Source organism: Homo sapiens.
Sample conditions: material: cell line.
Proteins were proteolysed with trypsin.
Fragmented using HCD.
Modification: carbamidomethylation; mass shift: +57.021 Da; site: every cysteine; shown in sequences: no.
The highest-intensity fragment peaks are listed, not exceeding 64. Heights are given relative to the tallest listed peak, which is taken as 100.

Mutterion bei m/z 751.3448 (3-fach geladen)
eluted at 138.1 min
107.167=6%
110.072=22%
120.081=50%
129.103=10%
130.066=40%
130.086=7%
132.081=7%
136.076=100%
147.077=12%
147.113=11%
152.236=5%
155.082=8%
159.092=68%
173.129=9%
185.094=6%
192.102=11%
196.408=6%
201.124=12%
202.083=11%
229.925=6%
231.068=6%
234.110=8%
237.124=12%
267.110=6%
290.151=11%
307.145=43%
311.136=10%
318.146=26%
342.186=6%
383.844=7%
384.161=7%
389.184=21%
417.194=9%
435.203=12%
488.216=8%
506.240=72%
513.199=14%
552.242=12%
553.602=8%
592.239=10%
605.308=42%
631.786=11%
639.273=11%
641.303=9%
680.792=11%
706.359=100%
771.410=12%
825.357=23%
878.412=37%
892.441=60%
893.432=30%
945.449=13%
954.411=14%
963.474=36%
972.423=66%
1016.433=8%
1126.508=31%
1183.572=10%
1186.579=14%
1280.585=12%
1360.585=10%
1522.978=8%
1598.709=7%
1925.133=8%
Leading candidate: PSTEHSWFPGYAWTVAQCK
ID confidence: 99%
Other possibilities: none found
Formula: C104H142N26O29S; Monoisotopic mass: 2251.0157 Da; Precursor mass error: -1.4 ppm; Share of listed intensity explained: 72%; Order not fixed by the main ion series: P1-S2, T3-H5
Interpreted peaks:
110.072,H immonium
120.081,F immonium
129.103,y1-H2O
130.086,y1-NH3
136.076,Y immonium
147.113,y1
155.082,PG internal
159.092,W immonium
173.129,TV-CO internal
185.094,b2
201.124,TV internal
267.110,EH internal
307.145,y2
311.136,b6-H2O(2+)
318.146,PGY internal
389.184,PGYA internal
417.194,y3-H2O
435.203,y3
506.240,y4
552.242,b5
605.308,y5
639.273,b6
680.792,b12(2+)
706.359,y6
825.357,b7
892.441,y7
945.449,y8-H2O
954.411,b8-H2O
963.474,y8
972.423,b8
1126.508,b10
1183.572,y10
1360.585,b12